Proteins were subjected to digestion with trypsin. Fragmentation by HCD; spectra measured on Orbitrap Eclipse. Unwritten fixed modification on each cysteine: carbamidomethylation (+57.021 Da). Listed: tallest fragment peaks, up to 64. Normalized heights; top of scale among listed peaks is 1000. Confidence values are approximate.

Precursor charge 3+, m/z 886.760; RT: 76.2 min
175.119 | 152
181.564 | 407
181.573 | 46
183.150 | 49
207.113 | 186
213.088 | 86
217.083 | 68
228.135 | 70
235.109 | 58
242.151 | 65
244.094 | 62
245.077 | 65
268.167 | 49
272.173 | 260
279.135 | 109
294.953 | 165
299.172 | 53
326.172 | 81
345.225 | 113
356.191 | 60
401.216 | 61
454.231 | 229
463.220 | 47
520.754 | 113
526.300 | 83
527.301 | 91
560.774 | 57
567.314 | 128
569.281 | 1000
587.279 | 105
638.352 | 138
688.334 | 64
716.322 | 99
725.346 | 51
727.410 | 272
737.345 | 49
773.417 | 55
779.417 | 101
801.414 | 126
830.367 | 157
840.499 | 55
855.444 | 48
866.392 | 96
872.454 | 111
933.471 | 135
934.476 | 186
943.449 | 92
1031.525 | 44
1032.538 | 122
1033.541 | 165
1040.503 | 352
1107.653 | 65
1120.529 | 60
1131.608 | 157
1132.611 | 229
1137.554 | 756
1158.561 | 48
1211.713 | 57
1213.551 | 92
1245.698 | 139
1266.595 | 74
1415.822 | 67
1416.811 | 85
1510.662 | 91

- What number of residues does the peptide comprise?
  23 amino acid residues.

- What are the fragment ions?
  569.281 is y(10)^2, 1137.554 is y(10), 1040.503 is y(9), 272.173 is y(2), 454.231 is int. PDLQ, 207.113 is a(2), 830.367 is y(7), 175.119 is y(1), 638.352 is int. PDLQIA, 567.314 is int. PDLQI, 801.414 is b(7), 520.754 is y(9)^2, 872.454 is b(8), 587.279 is y(5), 716.322 is y(6), 943.449 is y(8), 1510.662 is y(13), 213.088 is int. PD, 326.172 is int. PDL, 1266.595 is y(11), 228.135 is int. LN, 217.083 is int. DE-28, 242.151 is int. LQ, 245.077 is int. DE, 688.334 is b(6), 244.094 is int. NE, 401.216 is y(3), 1120.529 is y(10)-17, 235.109 is b(2), 560.774 is y(10)-17^2, 773.417 is a(7), 463.220 is y(8)-18^2

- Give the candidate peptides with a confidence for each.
  1. AYPDLQIAYLDEEPPLNEGEEPR (prob. 99%)

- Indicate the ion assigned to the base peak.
  m/z: 569.281 | Ion: y(10)^2 | Description: the last 10 residues (PPLNEGEEPR), charge 2+

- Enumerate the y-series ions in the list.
  y1, y2, y3, y5, y6, y7, y8, y9, y10, y11 and y13.